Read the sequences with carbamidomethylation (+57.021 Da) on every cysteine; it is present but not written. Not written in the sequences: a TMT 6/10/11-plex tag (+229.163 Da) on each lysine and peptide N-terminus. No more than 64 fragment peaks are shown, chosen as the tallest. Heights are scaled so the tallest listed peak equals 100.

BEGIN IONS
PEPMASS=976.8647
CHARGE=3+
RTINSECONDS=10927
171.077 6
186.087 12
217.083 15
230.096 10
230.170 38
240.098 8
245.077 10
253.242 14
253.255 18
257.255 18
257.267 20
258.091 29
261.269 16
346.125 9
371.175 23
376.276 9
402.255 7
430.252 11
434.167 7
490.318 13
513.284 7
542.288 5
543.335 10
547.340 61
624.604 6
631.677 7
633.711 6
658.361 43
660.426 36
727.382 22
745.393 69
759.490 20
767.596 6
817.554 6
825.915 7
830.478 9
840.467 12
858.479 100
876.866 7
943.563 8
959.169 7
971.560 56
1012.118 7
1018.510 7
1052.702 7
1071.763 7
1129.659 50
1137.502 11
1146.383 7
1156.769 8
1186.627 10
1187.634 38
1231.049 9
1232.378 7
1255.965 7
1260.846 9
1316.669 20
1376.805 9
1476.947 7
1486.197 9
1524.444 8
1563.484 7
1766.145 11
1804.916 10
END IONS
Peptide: AELDSLLTDEQVANAPCLVLGNK
Posterior probability: 0.99
Modified residues: only the fixed ones; Formula: C121[13C]8H216N30[15N]2O42S; Explained intensity: 69%; Cleavages seen: 14 of 22; Observed mass: 2927.572 Da; Order taken from the database: A1-E2, T8-D9, Q11-A15, P16-L18
Interpreted peaks: 376.276 [y1+], 490.318 [y2+], 547.340 [y3+], 660.426 [y4+], 759.490 [y5+], 1129.659 [y8+], 430.252 [b2+], 543.335 [b3+], 658.361 [b4+], 745.393 [b5+], 858.479 [b6+], 971.560 [b7+], 1187.634 [b9+], 1316.669 [b10+], 727.382 [b5-H2O+], 840.467 [b6-H2O+], 402.255 [a2+], 830.478 [a6+], 943.563 [a7+], 186.087 [AN internal], 217.083 [TD internal], 230.096 [PC-CO internal], 245.077 [DE internal], 258.091 [PC internal], 346.125 [TDE internal], 371.175 [PCL internal], 230.170 [intact tag]

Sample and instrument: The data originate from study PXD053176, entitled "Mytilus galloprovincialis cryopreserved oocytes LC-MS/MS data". Organism of origin: Mytilus galloprovincialis. Sample conditions: material: oocytes; multiplexed conditions: seawater control, DMSO 1.5 M, ethylene glycol 1.5 M, each cryoprotectant with flash freezing or monitored slow freezing; fraction: 4. Enzymatic digestion was performed using trypsin. Spectrometer: LTQ Orbitrap Elite.